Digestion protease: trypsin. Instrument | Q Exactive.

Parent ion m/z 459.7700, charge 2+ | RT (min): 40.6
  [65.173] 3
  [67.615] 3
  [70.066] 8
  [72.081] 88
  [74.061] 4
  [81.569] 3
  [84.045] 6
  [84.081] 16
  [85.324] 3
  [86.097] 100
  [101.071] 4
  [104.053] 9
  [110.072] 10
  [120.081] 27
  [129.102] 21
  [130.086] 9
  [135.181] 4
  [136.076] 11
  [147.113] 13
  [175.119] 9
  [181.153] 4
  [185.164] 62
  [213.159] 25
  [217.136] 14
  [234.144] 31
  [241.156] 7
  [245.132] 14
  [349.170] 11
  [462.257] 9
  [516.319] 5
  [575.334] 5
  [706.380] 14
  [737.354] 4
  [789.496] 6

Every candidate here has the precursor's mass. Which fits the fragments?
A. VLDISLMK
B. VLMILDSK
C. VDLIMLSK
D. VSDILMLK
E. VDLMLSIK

B (VLMILDSK).

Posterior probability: 0.99
Peak labels: 147.113 (y1) | 234.144 (y2) | 349.170 (y3) | 462.257 (y4) | 575.334 (y5) | 706.380 (y6) | 213.159 (b2) | 129.102 (y1-H2O) | 130.086 (y1-NH3) | 185.164 (a2) | 217.136 (internal-LM-CO) | 245.132 (internal-LM) | 72.081 (Imm-V) | 84.081 (Imm-K-NH3) | 86.097 (Imm-L/I) | 104.053 (Imm-M)